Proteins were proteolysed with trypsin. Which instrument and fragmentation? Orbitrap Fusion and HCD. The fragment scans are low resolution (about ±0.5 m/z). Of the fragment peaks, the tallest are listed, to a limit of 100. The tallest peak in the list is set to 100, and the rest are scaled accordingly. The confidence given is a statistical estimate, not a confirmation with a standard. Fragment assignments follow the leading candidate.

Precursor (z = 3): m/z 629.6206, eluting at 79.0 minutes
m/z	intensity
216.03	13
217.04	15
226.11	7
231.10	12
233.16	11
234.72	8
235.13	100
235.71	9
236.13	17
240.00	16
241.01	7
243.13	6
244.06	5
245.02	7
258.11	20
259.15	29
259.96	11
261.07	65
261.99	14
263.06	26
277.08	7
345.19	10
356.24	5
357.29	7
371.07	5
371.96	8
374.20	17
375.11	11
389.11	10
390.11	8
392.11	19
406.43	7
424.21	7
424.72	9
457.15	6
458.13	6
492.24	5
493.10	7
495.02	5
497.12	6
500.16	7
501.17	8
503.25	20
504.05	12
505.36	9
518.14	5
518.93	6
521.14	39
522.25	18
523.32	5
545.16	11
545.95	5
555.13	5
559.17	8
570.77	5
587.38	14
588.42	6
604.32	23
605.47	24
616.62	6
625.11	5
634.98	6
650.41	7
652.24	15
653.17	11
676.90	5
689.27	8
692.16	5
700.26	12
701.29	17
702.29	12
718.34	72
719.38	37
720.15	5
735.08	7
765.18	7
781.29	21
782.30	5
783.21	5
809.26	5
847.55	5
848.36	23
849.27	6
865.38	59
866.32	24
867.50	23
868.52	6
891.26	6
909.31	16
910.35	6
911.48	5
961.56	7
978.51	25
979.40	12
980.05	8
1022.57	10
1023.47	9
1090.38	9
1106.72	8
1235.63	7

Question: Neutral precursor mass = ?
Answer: (m/z − 1.00728) × 3 = 1885.840 Da.

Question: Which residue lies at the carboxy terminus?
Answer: That is lysine (K).

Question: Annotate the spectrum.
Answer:
261.07  y2+ +NK
374.20  y3+ +I
503.25  y4+ +E
604.32  y5+ +T
718.34  y6+ +N
865.38  y7+ +F
978.51  y8+ +L
1235.63  y10+ +EQ
263.06  b2+ +DF
392.11  b3+ +E
521.14  b4+ +E
652.24  b5+ +M
781.29  b6+ +E
909.31  b7+ +Q
356.24  y3-H2O+
701.29  y6-NH3+
848.36  y7-NH3+
245.02  b2-H2O+
891.26  b7-H2O+
235.13  a2+
522.25  b4+ isotope
719.38  y6+ isotope
782.30  b6+ isotope
849.27  y7-NH3+ isotope
866.32  y7+ isotope
910.35  b7+ isotope
979.40  y8+ isotope

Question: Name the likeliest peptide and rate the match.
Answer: DFEEMEQLFNTEINK, probability 99%